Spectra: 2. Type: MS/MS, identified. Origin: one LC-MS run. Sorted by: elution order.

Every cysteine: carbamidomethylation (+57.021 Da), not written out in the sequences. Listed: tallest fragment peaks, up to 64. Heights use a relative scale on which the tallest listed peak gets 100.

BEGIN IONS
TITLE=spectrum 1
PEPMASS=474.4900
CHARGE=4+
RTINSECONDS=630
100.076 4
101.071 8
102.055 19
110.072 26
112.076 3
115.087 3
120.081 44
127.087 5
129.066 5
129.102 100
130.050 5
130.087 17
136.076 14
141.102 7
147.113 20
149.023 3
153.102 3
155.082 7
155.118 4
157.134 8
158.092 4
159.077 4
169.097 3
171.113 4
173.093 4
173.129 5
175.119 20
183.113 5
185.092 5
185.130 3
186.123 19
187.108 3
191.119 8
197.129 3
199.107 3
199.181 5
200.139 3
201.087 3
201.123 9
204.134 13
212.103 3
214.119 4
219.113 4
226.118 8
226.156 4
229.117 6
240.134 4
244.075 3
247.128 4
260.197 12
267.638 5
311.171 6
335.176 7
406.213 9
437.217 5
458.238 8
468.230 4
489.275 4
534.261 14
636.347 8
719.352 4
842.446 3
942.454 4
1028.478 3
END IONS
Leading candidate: KFAEQDAKEEANKAMGK (highly likely)
Residues whose order the peaks leave open: K1-K13
Marked peaks:
m/z 129.102: y1-H2O
m/z 120.081: Imm-F
m/z 147.113: y1
m/z 102.055: Imm-E
m/z 186.123: y2-H2O
m/z 130.087: y1-NH3
m/z 204.134: y2
m/z 406.213: y4
m/z 458.238: b4-H2O
m/z 101.071: Imm-Q
m/z 335.176: y3
m/z 187.108: y2-NH3

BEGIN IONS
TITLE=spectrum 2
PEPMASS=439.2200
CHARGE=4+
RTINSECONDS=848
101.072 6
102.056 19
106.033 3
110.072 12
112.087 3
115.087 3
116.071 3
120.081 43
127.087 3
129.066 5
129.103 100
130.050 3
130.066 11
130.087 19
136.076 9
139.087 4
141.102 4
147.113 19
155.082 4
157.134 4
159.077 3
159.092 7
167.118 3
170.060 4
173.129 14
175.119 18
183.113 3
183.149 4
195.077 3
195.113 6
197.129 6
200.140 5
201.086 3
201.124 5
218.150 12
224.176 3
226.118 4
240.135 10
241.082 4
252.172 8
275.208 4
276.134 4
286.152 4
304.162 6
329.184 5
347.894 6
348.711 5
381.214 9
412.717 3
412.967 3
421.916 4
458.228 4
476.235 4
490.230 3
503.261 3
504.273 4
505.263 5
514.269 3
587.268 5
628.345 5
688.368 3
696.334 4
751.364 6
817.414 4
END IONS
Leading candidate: (+42.01)-M(+15.99)LKEWEKFQEEAK (highly likely)
Residues whose order the peaks leave open: M1-K7, F8-Q9
Marked peaks:
m/z 129.103: y1-H2O
m/z 120.081: Imm-F
m/z 147.113: y1
m/z 130.087: y1-NH3
m/z 102.056: Imm-E
m/z 218.150: y2
m/z 159.092: Imm-W
m/z 101.072: Imm-Q
m/z 751.364: y6
m/z 587.268: y5-NH3
m/z 201.124: y2-NH3
m/z 329.184: y3-H2O
m/z 200.140: y2-H2O
m/z 458.228: y4-H2O
m/z 476.235: y4

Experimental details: Organism: Homo sapiens. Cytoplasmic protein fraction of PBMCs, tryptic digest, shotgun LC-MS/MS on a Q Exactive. Digestion enzyme: trypsin. For these spectra the fragmentation method was HCD.